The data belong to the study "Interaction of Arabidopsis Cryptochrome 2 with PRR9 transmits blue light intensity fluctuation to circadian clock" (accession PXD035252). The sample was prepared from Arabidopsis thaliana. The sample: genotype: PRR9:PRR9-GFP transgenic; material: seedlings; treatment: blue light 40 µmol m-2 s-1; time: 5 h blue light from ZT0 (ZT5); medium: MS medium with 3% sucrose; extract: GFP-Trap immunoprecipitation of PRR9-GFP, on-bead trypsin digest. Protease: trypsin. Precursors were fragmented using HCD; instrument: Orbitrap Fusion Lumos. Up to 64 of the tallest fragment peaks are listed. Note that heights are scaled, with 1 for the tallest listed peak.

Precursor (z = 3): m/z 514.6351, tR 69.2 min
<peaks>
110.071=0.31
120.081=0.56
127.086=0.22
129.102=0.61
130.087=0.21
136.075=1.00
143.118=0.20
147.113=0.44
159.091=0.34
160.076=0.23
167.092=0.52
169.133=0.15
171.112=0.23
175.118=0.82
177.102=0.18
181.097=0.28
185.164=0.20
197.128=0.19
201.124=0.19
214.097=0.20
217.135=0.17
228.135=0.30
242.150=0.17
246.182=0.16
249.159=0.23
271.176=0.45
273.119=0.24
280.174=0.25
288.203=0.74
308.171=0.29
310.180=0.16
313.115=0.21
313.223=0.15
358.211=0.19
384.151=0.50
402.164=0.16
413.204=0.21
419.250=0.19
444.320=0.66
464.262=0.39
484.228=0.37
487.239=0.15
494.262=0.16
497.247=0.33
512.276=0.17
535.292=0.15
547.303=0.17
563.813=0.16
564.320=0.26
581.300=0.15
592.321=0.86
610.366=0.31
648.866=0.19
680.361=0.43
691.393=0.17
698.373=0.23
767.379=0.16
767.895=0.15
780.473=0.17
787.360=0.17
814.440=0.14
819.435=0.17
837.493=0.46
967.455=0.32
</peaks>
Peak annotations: 110.071 imm. H, 129.102 y1-H2O, 130.087 y1-NH3, 147.113 y1, 167.092 a1, 228.135 int(GVA), 242.150 int(AGL), 246.182 y2, 280.174 a2, 308.171 b2, 419.250 y9++, 464.262 b4, 535.292 b5, 563.813 b12++, 592.321 b6, 610.366 y6, 648.866 b14++, 780.473 y8, 819.435 b9, 837.493 y9
Candidate: H(+57.02)LGVAGLGGLGHVAVK
Certainty: 0.55
Also possible: (+57.02)-HLGVAGLGGLGHVAVK 0.15
Precursor neutral mass: 1540.883 Da